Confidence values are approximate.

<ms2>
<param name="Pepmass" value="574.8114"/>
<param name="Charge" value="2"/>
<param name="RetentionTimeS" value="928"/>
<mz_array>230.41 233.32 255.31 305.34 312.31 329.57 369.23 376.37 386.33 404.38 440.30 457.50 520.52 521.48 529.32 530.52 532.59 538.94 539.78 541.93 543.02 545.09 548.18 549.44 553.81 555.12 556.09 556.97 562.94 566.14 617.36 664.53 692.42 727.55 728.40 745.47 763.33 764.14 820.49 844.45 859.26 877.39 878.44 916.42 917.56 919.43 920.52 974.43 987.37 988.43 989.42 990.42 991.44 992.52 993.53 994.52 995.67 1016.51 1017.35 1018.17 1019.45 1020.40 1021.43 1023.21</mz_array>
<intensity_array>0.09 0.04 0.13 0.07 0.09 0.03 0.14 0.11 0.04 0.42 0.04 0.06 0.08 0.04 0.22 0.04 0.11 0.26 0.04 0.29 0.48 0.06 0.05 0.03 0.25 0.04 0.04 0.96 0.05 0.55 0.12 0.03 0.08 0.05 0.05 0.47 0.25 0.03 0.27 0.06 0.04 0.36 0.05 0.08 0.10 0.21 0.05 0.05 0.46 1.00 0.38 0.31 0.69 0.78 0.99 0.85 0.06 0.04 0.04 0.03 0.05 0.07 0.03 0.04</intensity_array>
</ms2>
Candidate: (tmtpro)-VQC(cam)AGGPR [confident]
Precursor error: -0.9 ppm; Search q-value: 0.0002; Protein match: Serine/threonine-protein phosphatase 6 regulatory subunit 1 (PPP6R1, Q9UPN7); Protein positions: 453-460; Protein's organism: Homo sapiens; Order not shown by the fragments: none
Annotated peaks: parent-H2O++ at 566.14, y7 at 745.47, b1 at 404.38, b6 at 877.39, b5 at 820.49, b4 at 763.33, y4-NH3 at 369.23, y2-NH3 at 255.31, y6 at 617.36, b2 at 532.59, a1 at 376.37, y3-NH3 at 312.31, b3 at 692.42, y5 at 457.50, b7 at 974.43, b6 iso1 at 878.44, y4 at 386.33, y5-NH3 at 440.30, b4 iso1 at 764.14, a3 at 664.53

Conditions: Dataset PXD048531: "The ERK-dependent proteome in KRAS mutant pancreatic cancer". The origin of the sample is Homo sapiens. Sample details: material: cultured cells; health: pancreatic ductal adenocarcinoma (KRAS mutant); extract: total peptides (global proteome); multiplexed conditions: SCH772984 1 uM vs vehicle (DMSO), 1 h and 24 h; fraction: 16. Cleavage enzyme: trypsin. Spectra were acquired by CID fragmentation; the instrument was Orbitrap Fusion Lumos. Fragment m/z values are accurate only to about 0.5.